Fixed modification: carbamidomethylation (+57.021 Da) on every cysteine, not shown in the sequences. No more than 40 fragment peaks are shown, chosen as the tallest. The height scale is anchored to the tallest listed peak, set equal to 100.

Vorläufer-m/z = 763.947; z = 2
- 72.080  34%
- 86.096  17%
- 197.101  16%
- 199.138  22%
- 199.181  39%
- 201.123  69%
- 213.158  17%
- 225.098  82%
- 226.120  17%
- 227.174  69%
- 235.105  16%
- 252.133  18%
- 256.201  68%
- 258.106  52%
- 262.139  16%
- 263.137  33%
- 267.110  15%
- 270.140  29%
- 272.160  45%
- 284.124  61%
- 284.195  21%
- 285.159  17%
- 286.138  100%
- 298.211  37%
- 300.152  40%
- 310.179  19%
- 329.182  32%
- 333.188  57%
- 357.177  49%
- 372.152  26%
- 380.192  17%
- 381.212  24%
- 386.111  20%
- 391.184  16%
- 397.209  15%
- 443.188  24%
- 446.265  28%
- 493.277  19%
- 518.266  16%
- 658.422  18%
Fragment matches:
72.080,V immonium
86.096,L/I immonium
201.123,b2+
272.160,b3+
284.195,internal-LLG
298.211,internal-AII
300.152,internal-DAI
329.182,b4+
333.188,y3+
372.152,internal-AGQD
446.265,y4+
658.422,y6+
Peptide: TVAGQDAIIVLLGTR (fairly high, 90%)
Formula: C67H119N19O21
Calculated monoisotopic mass: 1525.8828 Da
Intensity explained: 32%
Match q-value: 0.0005
Precursor neutral mass: 1525.879 Da

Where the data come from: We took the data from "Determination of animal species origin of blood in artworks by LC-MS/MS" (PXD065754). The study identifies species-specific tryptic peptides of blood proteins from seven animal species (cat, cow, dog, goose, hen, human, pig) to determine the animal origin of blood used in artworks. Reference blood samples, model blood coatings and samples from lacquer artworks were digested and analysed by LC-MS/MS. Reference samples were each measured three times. Experimental condition: extract: tryptic peptide digest. Digestion of the proteins employed trypsin. Acquired on timsTOF HT.